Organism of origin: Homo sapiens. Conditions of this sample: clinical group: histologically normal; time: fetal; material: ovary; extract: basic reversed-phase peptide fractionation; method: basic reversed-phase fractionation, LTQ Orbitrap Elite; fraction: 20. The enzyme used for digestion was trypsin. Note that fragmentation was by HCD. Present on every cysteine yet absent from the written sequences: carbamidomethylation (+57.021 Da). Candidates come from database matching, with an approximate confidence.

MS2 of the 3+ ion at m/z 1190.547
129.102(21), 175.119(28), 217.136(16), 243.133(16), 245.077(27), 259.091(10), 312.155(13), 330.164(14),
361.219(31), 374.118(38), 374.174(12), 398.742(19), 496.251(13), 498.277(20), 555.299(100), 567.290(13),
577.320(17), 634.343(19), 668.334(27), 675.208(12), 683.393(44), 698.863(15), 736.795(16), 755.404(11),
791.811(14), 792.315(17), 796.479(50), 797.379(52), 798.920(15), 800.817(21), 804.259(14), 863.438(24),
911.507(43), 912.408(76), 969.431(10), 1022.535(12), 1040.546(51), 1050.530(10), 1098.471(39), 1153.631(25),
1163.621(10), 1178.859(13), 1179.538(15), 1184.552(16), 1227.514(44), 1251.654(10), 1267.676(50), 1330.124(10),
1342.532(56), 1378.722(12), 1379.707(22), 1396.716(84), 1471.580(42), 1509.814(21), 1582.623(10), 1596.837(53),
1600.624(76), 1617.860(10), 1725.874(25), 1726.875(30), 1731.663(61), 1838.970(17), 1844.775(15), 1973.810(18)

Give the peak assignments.
175.119 is y1+ +R, 361.219 is y3+ +SV, 498.277 is y4+ +H, 555.299 is y5+ +G, 683.393 is y6+ +K, 796.479 is y7+ +L, 398.742 is y7++, 911.507 is y8+ +D, 1040.546 is y9+ +E, 1153.631 is y10+ +L, 577.320 is y10++, 1267.676 is y11+ +N, 634.343 is y11++, 1396.716 is y12+ +E, 698.863 is y12++, 1509.814 is y13+ +I, 755.404 is y13++, 1596.837 is y14+ +S, 798.920 is y14++, 1725.874 is y15+ +E, 863.438 is y15++, 1838.970 is y16+ +I, 496.251 is b4+, 567.290 is b5+ +A, 668.334 is b6+ +T, 797.379 is b7+ +E, 912.408 is b8+ +D, 969.431 is b9+ +G, 1098.471 is b10+ +E, 1227.514 is b11+ +E, 1342.532 is b12+ +D, 1471.580 is b13+ +E, 1600.624 is b14+ +E, 800.817 is b14++, 1731.663 is b15+ +M, 1973.810 is b17+ +IE, 1022.535 is y9-H2O+, 1378.722 is y12-H2O+, 1379.707 is y12-NH3+, 1582.623 is b14-H2O+, 791.811 is b14-H2O++, 312.155 is a3+, 1184.552 is parent-H2O+++, 243.133 is int(IE), 245.077 is int(ED), 259.091 is int(EE), 330.164 is int(IES), 374.118 is int(EED), 374.174 is int(EMI), 792.315 is b14-H2O++ isotope, 1726.875 is y15+ isotope

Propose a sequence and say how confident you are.
(pyro)-QVERATEDGEEDEEMIESIENLEDLKGHSVR
Reliability: very strong

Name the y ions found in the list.
y1, y3, y4, y5, y6, y7, y8, y9, y10, y11, y12, y13, y14, y15 and y16.

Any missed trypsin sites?
The count is 2, after R4 and K26.

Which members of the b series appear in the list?
b4, b5, b6, b7, b8, b9, b10, b11, b12, b13, b14, b15 and b17.